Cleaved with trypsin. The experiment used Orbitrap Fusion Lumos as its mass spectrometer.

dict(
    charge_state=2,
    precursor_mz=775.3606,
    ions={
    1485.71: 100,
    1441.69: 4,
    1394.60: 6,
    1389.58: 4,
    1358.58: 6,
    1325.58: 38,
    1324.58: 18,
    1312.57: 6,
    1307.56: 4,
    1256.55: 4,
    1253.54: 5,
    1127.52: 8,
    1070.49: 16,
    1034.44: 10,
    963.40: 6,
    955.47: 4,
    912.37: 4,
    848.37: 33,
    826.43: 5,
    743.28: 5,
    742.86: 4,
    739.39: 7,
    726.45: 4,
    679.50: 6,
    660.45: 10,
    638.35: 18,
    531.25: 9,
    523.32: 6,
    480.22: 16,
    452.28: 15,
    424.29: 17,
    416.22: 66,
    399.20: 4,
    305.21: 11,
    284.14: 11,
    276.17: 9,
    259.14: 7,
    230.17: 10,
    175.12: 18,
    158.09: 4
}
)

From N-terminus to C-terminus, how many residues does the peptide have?
It contains 11 residues.

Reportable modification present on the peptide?
Yes, the following: a TMTpro tag on the N-terminus and oxidation on M9.

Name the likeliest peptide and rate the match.
1. (tmtpro)-FADTSEDGM(ox)TR (0.99)

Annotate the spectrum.
158.09 y1-NH3, 175.12 y1, 259.14 y2-NH3, 276.17 y2, 305.21 intact tag, 416.22 y4-CH4SO, 424.29 a1, 452.28 b1, 480.22 y4, 523.32 b2, 531.25 y5-CH4SO, 638.35 b3, 739.39 b4, 826.43 b5, 848.37 y8-CH4SO, 912.37 y8, 955.47 b6, 963.40 y9-CH4SO, 1034.44 y10-CH4SO, 1070.49 b7, 1127.52 b8, 1256.55 b9-H2O

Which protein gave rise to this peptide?
Dimethylaniline monooxygenase [N-oxide-forming] 4 (Fmo4, Q8VHG0), residues 43 to 53.

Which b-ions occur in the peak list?
b1, b2, b3, b4, b5, b6, b7 and b8.